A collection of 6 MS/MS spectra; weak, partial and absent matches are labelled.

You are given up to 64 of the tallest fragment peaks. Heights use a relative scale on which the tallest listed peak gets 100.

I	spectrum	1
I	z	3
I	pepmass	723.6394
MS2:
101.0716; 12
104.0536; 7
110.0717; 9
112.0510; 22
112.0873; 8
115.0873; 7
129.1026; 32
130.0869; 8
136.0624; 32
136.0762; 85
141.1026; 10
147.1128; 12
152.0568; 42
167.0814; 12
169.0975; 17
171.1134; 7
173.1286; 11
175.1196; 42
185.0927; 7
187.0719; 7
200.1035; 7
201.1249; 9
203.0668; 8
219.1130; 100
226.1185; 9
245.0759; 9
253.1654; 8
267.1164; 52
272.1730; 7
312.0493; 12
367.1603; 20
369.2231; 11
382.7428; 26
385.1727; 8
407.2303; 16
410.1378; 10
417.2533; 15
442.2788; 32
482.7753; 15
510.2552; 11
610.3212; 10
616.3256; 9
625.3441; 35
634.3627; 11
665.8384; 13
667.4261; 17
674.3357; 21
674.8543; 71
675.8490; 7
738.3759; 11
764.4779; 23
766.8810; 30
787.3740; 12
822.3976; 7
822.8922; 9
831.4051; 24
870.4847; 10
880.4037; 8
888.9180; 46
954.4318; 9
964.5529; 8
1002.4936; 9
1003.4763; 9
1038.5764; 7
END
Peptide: none found
Observed mass: 2167.896 Da

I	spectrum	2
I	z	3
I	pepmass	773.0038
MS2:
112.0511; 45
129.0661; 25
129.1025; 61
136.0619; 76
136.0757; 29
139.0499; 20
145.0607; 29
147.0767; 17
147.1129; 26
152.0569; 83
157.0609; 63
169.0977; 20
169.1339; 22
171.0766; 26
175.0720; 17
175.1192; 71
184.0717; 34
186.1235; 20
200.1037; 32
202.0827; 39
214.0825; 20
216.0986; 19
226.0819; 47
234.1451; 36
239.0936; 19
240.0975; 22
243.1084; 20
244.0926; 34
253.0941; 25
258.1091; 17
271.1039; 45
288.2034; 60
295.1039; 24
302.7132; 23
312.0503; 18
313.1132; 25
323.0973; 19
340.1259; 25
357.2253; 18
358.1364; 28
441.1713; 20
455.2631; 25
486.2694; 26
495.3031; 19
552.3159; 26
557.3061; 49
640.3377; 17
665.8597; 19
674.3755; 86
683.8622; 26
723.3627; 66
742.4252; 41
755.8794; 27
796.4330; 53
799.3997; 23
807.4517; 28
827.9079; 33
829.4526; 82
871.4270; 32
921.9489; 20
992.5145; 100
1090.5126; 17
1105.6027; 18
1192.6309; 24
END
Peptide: unidentified
Observed mass: 2315.990 Da

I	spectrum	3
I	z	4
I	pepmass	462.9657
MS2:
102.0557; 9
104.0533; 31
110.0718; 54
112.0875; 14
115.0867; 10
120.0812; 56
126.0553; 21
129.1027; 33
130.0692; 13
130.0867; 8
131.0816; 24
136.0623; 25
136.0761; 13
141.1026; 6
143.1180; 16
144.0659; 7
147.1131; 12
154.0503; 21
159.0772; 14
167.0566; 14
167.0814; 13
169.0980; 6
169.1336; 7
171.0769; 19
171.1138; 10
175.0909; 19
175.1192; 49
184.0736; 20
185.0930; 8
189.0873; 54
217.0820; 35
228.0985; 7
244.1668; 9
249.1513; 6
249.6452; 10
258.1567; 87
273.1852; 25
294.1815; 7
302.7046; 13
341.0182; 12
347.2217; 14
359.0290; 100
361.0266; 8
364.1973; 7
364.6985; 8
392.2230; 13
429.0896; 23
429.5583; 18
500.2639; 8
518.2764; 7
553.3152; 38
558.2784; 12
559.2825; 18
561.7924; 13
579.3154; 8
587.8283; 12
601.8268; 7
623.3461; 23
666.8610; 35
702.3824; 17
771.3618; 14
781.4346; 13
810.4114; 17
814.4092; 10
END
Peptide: SEMASAS(+79.97)PARPALSHTR
Match probability: 0.98
Observed mass: 1847.834 Da
Order not shown by the fragments: S1-E2, M3-S7, P8-R10, P11-T16
Interpreted peaks: 102.0557 is imm. E | 104.0533 is imm. M | 110.0718 is imm. H | 112.0875 is imm. R-NH3 | 175.1192 is y1 | 189.0873 is a2 | 217.0820 is b2 | 258.1567 is y2-H2O | 553.3152 is y10²⁺ | 587.8283 is y11-H3PO4²⁺ | 623.3461 is y12-H3PO4²⁺ | 666.8610 is y13-H3PO4²⁺ | 702.3824 is y14-H3PO4²⁺ | 781.4346 is y7

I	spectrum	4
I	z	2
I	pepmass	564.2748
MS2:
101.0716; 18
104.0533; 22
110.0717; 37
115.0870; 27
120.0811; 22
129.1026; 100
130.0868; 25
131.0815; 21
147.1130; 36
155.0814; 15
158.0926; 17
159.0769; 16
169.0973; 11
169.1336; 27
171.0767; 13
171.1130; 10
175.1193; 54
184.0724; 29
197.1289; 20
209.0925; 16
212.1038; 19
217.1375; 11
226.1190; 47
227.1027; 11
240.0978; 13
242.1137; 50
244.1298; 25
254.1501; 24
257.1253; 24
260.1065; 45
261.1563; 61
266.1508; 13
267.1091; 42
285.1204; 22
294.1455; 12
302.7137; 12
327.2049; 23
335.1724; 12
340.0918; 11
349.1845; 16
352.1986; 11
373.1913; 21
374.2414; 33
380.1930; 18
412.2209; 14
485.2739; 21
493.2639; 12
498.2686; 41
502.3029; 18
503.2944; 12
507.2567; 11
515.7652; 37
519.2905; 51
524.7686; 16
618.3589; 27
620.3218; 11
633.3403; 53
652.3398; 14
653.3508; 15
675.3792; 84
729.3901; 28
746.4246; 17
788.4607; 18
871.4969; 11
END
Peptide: SAT(+79.97)LGVGISSR
Match probability: 0.95
Lower-ranked matches: S(+79.97)ATLGVGISSR - 0.05
Observed mass: 1126.535 Da
Order not shown by the fragments: S1-A2, G7-I8
Interpreted peaks (first sequence): 131.0815 is a2 | 158.0926 is y1-NH3 | 159.0769 is b2 | 175.1193 is y1 | 242.1137 is b3-H3PO4 | 327.2049 is internal LGVG | 340.0918 is b3 | 349.1845 is y3 | 412.2209 is b5-H3PO4 | 519.2905 is y5 | 618.3589 is y6 | 675.3792 is y7 | 788.4607 is y8 | 871.4969 is y9-H3PO4

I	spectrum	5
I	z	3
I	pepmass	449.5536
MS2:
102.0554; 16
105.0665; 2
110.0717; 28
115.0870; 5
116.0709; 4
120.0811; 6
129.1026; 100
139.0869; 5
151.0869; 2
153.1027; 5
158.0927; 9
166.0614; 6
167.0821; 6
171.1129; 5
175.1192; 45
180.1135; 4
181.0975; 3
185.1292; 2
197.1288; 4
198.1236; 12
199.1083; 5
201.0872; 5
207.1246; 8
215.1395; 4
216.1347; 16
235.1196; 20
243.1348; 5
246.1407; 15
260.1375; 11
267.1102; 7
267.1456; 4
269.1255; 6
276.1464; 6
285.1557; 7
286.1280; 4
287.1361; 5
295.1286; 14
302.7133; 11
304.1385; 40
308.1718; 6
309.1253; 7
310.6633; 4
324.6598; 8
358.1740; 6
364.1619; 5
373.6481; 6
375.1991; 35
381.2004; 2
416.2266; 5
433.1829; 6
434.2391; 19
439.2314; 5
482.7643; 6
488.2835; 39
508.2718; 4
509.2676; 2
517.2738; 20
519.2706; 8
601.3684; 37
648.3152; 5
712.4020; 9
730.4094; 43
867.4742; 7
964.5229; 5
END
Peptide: SKS(+79.97)PHELLAER
Match probability: 0.99
Observed mass: 1345.639 Da
Order not shown by the fragments: S1-K2, A9-E10
Interpreted peaks: 102.0554 is imm. E | 110.0717 is imm. H | 158.0927 is y1-NH3 | 175.1192 is y1 | 185.1292 is internal LA | 198.1236 is b2-H2O | 199.1083 is b2-NH3 | 201.0872 is internal AE | 207.1246 is internal PH-CO | 215.1395 is internal EL-CO | 216.1347 is b2 | 235.1196 is internal PH | 243.1348 is internal EL | 260.1375 is b5-H3PO4²⁺ | 267.1102 is internal HE | 285.1557 is b3-H3PO4 | 287.1361 is y2-NH3 | 309.1253 is b5²⁺ | 324.6598 is b6-H3PO4²⁺ | 358.1740 is y3-NH3 | 364.1619 is internal PHE | 373.6481 is b6²⁺ | 375.1991 is y3 | 381.2004 is b7-H3PO4²⁺ | 434.2391 is y7²⁺ | 482.7643 is y8²⁺ | 488.2835 is y4 | 517.2738 is y9-H3PO4²⁺ | 519.2706 is b5-H3PO4 | 601.3684 is y5 | 648.3152 is b6-H3PO4 | 712.4020 is y6-H2O | 730.4094 is y6 | 867.4742 is y7 | 964.5229 is y8

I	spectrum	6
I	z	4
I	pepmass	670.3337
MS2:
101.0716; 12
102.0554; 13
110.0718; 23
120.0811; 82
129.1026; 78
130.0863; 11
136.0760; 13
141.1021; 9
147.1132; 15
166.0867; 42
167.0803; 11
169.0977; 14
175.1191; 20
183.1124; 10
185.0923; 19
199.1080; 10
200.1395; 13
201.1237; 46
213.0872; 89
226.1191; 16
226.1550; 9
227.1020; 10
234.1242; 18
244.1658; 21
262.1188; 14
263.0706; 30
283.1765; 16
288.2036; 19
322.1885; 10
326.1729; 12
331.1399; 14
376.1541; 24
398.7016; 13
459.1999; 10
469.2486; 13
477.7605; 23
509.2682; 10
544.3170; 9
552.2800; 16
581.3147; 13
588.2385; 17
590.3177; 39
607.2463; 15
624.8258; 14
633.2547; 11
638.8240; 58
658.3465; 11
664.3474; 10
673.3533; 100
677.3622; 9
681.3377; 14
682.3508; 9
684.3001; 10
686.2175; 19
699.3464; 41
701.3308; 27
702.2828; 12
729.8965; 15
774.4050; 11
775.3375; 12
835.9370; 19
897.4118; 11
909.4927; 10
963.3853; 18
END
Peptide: none found
Observed mass: 2677.306 Da

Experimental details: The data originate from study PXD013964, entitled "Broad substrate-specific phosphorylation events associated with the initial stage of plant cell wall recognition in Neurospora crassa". Organism of origin: Neurospora crassa. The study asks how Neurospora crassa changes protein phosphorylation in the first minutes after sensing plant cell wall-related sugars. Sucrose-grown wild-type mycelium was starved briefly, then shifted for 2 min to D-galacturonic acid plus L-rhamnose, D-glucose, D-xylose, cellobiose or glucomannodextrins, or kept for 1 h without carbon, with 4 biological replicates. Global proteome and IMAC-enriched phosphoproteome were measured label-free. MS/MS acquired on Q Exactive.